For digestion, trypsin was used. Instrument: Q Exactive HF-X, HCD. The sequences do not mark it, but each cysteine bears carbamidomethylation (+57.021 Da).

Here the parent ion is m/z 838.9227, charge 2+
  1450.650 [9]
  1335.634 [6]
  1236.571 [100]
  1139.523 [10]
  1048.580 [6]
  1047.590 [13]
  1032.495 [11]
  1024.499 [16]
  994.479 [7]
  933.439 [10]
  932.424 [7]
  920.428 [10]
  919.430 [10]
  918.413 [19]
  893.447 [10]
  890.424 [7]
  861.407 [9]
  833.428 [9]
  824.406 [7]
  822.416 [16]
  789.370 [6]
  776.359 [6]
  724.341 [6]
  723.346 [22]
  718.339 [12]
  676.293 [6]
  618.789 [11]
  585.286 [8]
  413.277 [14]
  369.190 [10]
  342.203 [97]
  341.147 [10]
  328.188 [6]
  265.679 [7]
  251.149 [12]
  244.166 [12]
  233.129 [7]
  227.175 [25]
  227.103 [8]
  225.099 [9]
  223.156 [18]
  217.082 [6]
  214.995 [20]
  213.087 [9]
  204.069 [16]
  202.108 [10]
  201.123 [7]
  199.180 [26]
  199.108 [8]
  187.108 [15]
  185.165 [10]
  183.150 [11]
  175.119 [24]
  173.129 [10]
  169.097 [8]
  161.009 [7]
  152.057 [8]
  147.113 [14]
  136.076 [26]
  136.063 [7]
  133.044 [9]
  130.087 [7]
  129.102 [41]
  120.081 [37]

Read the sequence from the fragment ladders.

The 2+ precursor ion, m/z 838.9227, has neutral mass 1675.831 Da.

Series: y; read from: C-terminus; start: water plus a proton (19.018):
y 723.346: +704.328 = a gap of unknown composition
y 822.416: +99.070 = V
y 893.447: +71.031 = A
y 1024.499: +131.052 = M
y 1139.523: +115.024 = D
y 1236.571: +97.048 = P
y 1335.634: +99.063 = V
y 1450.650: +115.016 = D
Interval from the last y ion to the full peptide (MH+): 226.19 = tentatively L/I + L/I

b ions read from the N-terminal end; the starting point is a proton (1.007):
b2 227.175: +226.168 = tentatively L/I + L/I
b3 342.203: +115.028 = D

Putting the steps together: [226.168 Da]DVPDMAV[704.328 Da]. This is not a full sequence.

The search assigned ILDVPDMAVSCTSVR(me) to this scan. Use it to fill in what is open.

Gap 226.168 -> IL (226.168)
Gap 704.328 -> SC(cam)TSVR(me) (704.328)
Total: 1675.827 Da calculated, 1675.831 Da from the precursor.

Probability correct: 0.99
Fragment ions:
1236.571	y11+
342.203	b3+
199.180	a2+
227.175	b2+
723.346	y6+
822.416	y7+
1024.499	y9+
618.789	y11++
893.447	y8+
1139.523	y10+
1450.650	y13+
133.044	imm. C(cam)
1335.634	y12+
328.188	int LDV